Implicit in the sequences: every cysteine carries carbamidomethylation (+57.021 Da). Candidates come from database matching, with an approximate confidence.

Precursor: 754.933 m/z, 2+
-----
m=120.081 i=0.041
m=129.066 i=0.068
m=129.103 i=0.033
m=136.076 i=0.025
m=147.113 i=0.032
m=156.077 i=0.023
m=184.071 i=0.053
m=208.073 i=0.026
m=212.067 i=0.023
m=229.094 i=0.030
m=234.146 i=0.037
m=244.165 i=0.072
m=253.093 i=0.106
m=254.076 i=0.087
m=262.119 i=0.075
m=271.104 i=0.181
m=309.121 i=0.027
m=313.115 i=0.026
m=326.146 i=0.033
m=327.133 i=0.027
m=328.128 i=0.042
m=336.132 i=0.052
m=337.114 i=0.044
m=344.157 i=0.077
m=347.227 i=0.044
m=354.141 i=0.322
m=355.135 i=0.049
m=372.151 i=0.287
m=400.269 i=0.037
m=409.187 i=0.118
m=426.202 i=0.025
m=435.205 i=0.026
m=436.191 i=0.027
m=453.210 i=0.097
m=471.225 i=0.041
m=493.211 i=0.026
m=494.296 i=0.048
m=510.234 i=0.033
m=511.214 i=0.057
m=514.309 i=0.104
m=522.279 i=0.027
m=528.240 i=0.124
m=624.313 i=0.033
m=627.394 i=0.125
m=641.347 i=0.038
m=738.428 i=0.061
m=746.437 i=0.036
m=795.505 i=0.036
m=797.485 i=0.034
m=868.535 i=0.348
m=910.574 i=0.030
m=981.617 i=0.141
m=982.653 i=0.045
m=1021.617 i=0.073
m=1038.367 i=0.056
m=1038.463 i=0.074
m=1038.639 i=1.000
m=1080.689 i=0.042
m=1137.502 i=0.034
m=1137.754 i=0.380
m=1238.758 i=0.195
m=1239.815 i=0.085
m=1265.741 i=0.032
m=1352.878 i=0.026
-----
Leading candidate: [+42.0106]-NNTVGLIQLNRPK
Match probability: 99%
Monoisotopic mass: 1507.8471 Da | From protein: Enoyl-CoA hydratase, mitochondrial (ECHS1, P30084) | Position in protein: 44-56 | Taxon: Homo sapiens | Neutral mass: 1507.851 Da | Stretches of unproven order: N1-N2, I7-Q8
Peak assignments: 147.11 = y1 +K, 244.17 = y2 +P, 400.27 = y3 +R, 514.31 = y4 +N, 627.39 = y5 +L, 868.54 = y7 +IQ, 981.62 = y8 +L, 1038.64 = y9 +G, 1238.76 = y11 +TV, 271.10 = b2 +[+42.0106]-NN, 372.15 = b3 +T, 528.24 = b5 +VG, 129.10 = y1-H2O, 738.43 = y6-NH3, 1021.62 = y9-NH3, 253.09 = b2-H2O, 254.08 = b2-NH3, 354.14 = b3-H2O, 453.21 = b4-H2O, 510.23 = b5-H2O, 511.21 = b5-NH3, 129.07 = a1, 344.16 = a3

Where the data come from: Sample: Homo sapiens. Protein digestion was performed with trypsin. Fragmented by HCD.